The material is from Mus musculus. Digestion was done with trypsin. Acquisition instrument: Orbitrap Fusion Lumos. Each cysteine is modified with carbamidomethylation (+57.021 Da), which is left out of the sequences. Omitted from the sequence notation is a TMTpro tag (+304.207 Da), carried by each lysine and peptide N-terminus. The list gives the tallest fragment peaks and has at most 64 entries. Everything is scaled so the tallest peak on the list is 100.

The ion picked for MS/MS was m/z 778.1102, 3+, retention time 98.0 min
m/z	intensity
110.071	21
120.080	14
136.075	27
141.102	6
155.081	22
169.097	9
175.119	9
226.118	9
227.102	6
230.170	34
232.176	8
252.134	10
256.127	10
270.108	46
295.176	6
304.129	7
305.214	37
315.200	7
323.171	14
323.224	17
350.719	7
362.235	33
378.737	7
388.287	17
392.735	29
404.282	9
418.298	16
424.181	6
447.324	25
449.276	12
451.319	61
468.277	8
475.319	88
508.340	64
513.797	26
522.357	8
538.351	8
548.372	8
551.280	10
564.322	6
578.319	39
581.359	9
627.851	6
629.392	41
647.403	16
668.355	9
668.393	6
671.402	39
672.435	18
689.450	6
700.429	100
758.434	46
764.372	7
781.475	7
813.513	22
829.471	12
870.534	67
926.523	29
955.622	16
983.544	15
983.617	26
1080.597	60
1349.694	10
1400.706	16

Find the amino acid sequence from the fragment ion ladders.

Charge 3+ and m/z 778.1102 put the neutral mass of the precursor at 2331.309 Da.

y ions read from the C-terminal end; the starting point is water plus a proton (19.018):
y1 451.319: +432.301 = K(+304.21)
y2 508.340: +57.021 = G
y3 671.402: +163.062 = Y
y4 758.434: +87.032 = S
y5 829.471: +71.037 = A
y6 926.523: +97.052 = P
y7 983.544: +57.021 = G
y8 1080.597: +97.053 = P
y? 1349.694: +269.097 = a stretch of undetermined residues
Taking the last y ion from MH+ leaves 982.62 = a stretch of undetermined residues

Series: b; read from: N-terminus; start: a proton (1.007):
b1 362.235: +361.228 = G with the terminal +304.21
b2 475.319: +113.084 = L/I
b4 629.392: +154.073 = perhaps G + P (order unknown)
b5 700.429: +71.037 = A
b6 813.513: +113.084 = L/I
b7 870.534: +57.021 = G
b8 983.617: +113.083 = L/I

The steps fix GL(154.073 Da)ALGL(269.097 Da)PGPASYGK, where a mass stands for residues that they leave open. Mass does not tell L from I, so L stands for either.

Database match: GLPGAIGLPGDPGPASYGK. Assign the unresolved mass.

Gap 154.073 -> PG (154.074)
Gap 269.097 -> PGD (269.101)
The whole peptide comes to 2331.308 Da, against 2331.309 measured.

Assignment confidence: almost certain, 99%
Matched peaks: 700.43 b_5, 475.32 b_2, 870.53 b_7, 508.34 y_2, 451.32 y_1, 1080.60 y_8, 270.11 int(PGD), 758.43 y_4, 629.39 b_4, 671.40 y_3, 305.21 tag ion, 362.24 b_1, 926.52 y_6, 136.08 Imm-Y, 983.62 b_8, 447.32 a_2, 813.51 b_6, 155.08 int(PG), 672.44 a_5, 955.62 a_8, 983.54 y_7, 323.17 int(PGPA), 829.47 y_5, 256.13 int(PAS), 1349.69 y_11, 252.13 int(PGP), 169.10 int(PA), 226.12 int(PGA), 141.10 int(PA-CO), 424.18 int(PGDPG)